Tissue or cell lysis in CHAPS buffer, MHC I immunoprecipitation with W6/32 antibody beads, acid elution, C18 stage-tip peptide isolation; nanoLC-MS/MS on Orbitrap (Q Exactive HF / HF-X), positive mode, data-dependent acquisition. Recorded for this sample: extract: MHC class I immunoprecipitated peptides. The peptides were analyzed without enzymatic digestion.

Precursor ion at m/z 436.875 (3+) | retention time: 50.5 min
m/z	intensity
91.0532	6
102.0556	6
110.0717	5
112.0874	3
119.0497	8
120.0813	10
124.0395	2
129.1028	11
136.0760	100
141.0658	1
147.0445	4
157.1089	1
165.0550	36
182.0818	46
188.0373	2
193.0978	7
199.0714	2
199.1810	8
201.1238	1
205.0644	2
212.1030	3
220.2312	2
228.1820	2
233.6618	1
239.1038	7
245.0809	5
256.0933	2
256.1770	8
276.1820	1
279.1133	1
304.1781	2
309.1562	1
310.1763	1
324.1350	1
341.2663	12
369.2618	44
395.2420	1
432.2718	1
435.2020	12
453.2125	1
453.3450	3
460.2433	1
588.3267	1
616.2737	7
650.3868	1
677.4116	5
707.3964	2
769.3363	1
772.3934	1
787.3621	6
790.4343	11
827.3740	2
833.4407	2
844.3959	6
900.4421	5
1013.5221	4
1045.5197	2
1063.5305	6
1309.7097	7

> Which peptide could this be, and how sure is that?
{"RFKFAGM[+15.9949]ESGY": "99%"}

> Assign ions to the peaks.
ion	m/z
immonium E	102.0556
immonium R-NH3	112.0874
immonium F	120.0813
immonium Y	136.0760
y1	182.0818
y2	239.1038
a2	276.1820
b2	304.1781
b3	432.2718
b5	650.3868
b6	707.3964
b7-CH4SO	790.4343
b10-CH4SO	1063.5305

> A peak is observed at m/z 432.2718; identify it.
Identity of m/z 432.2718: b3 - the first 3 residues (RFK), charge 1+.

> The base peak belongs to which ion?
Identity of m/z 136.0760: immonium Y - the immonium ion of tyrosine.

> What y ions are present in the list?
y1 and y2.

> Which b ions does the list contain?
b2, b3, b5 and b6.